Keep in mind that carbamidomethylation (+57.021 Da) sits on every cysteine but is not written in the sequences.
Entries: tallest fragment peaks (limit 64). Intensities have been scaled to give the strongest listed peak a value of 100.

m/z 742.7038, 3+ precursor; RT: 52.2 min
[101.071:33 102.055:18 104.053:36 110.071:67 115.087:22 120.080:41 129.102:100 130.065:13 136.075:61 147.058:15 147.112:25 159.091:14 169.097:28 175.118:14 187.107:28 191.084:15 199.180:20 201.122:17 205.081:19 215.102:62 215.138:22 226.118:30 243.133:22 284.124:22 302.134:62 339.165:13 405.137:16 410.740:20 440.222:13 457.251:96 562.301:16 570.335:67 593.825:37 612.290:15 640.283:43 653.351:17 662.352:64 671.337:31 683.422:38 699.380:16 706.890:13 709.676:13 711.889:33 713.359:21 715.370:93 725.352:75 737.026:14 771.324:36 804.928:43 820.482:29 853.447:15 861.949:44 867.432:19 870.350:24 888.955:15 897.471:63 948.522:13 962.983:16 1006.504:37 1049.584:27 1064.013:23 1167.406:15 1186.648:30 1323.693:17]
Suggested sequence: VDSMANWVHHTQHILPQGR, probability 0.99
Elemental formula: C97H148N32O27S | Explained intensity: 58% | Bond coverage: 15 of 18 | Protein's organism: Homo sapiens | Precursor neutral mass: 2225.090 Da | Order taken from the database: T11-Q12, P16-G18
Annotation: 101.071 = Q immonium, 104.053 = M immonium, 110.071 = H immonium, 159.091 = W immonium, 175.118 = y1+, 187.107 = a2+, 215.102 = b2+, 226.118 = PQ internal, 284.124 = b3-H2O+, 302.134 = b3+, 410.740 = y7++, 440.222 = y4-NH3+, 457.251 = y4+, 570.335 = y5+, 593.825 = y10++, 653.351 = y11-H2O++, 662.352 = y11++, 671.337 = y17+++, 683.422 = y6+, 709.676 = y18+++, 711.889 = y12++, 737.026 = precursor-NH3+++, 804.928 = y13++, 820.482 = y7+, 853.447 = y14-NH3++, 861.949 = y14++, 888.955 = y15-NH3++, 897.471 = y15++, 962.983 = y16++, 1006.504 = y17++, 1049.584 = y9+, 1064.013 = y18++, 1186.648 = y10+, 1323.693 = y11+

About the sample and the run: The biological source of the sample is Homo sapiens. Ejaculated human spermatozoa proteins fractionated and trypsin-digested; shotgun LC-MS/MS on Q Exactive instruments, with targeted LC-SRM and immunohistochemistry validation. Sample details: material: ejaculated spermatozoa. The fragments were produced by HCD.